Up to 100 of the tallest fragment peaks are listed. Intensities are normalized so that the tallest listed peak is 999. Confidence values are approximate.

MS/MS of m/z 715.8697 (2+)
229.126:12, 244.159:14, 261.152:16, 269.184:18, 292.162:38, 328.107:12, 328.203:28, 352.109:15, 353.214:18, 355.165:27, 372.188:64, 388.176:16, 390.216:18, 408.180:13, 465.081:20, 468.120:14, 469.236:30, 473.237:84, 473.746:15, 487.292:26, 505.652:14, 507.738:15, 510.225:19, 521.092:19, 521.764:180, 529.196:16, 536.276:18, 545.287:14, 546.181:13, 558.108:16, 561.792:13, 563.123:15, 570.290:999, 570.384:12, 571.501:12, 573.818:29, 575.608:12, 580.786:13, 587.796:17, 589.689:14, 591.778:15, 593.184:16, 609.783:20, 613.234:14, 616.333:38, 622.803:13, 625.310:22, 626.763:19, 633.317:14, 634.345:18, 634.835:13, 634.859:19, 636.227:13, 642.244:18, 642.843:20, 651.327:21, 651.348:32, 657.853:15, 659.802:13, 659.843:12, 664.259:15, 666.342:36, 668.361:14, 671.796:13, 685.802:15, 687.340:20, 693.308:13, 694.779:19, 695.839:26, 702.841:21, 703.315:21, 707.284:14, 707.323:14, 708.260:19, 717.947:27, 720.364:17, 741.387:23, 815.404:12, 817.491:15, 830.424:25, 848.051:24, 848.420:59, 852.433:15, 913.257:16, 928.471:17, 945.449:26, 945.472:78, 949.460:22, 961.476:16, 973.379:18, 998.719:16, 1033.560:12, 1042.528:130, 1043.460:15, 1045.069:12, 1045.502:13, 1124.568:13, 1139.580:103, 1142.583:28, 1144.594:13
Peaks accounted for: 487.292 is y4, 616.333 is y5, 848.420 is y7, 945.472 is y8, 473.237 is y8^2, 1042.528 is y9, 521.764 is y9^2, 1139.580 is y10, 570.290 is y10^2, 634.345 is y11^2, 292.162 is b2, 815.404 is b7, 229.126 is y2-NH3, 372.188 is b3-NH3, 469.236 is b4-NH3
Rank 1: YKPPPTMEIQAR - 99%
Explained intensity: 56%
Cleavages seen: 7 of 11
Observed mass: 1429.725 Da
Termini: one end was not made by the enzyme
Order taken from the database: T6-M7, I9-R12

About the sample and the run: Conditions of this sample: organism: Macaca fascicularis; material: sperm. Proteolysis: trypsin. The mass spectrometer was timsTOF Pro.